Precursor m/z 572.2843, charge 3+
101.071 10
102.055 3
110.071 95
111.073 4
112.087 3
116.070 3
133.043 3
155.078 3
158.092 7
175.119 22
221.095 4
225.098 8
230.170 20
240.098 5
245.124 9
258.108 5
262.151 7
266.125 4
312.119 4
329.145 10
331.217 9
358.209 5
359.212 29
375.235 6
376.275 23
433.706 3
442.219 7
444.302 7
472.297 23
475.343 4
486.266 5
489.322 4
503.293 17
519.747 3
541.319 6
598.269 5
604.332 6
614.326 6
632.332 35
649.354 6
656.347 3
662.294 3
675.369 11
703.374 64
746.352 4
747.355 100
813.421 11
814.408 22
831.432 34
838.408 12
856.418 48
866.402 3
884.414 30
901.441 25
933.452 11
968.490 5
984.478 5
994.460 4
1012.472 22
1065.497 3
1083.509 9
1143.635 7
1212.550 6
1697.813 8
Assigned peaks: y1 (175.119) | y2 (262.151) | y3 (375.235) | y4 (503.293) | y6 (703.374) | y7 (831.432) | y8 (968.490) | b1 (359.212) | b2 (472.297) | b3 (632.332) | b4 (747.355) | b5 (884.414) | b6 (1012.472) | b7 (1083.509) | b8 (1212.550) | y1-NH3 (158.092) | y2-NH3 (245.124) | y3-NH3 (358.209) | y4-NH3 (486.266) | y7-H2O (813.421) | y7-NH3 (814.408) | b5-H2O (866.402) | b5-H2O++ (433.706) | b6-H2O (994.460) | b7-H2O (1065.497) | b8-NH3++ (598.269) | b9-NH3++ (662.294) | a1 (331.217) | a2 (444.302) | a3 (604.332) | a5 (856.418) | a6 (984.478) | EQ-H2O internal (240.098) | EQ internal (258.108) | HQ internal (266.125) | QAE internal (329.145) | immonium Q (101.071) | immonium E (102.055) | immonium H (110.071) | immonium R-NH3 (112.087) | immonium C(cam) (133.043) | cleaved tag (230.170)
Peptide call: (+229.16)-EIC(+57.02)DHQAEQLSR
Match confidence: very strong, 99%
Could also be: none found
Mods: a TMT 6/10/11-plex tag on the N-terminus and carbamidomethylation on C3 | Molecular formula: C67[13C]4H116N21[15N]O25S | Calculated mass: 1713.8307 Da | Matched intensity: 81% | Backbone bonds with an ion: 11 of 11 | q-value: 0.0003 | Protein: Cytospin-B (SPECC1, Q5M775) | Taxon: Homo sapiens

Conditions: The sample was sourced from Homo sapiens. Secretomes dried, processed by SP3, digested with trypsin/LysC, TMT-labelled, pooled, high-pH reversed-phase fractionated into 8 fractions; nanoLC C18 50 cm, DDA on Q Exactive Plus or Orbitrap Fusion Lumos. Sample conditions: material: secretome (cell culture supernatant). The protein sample was treated with trypsin for digestion.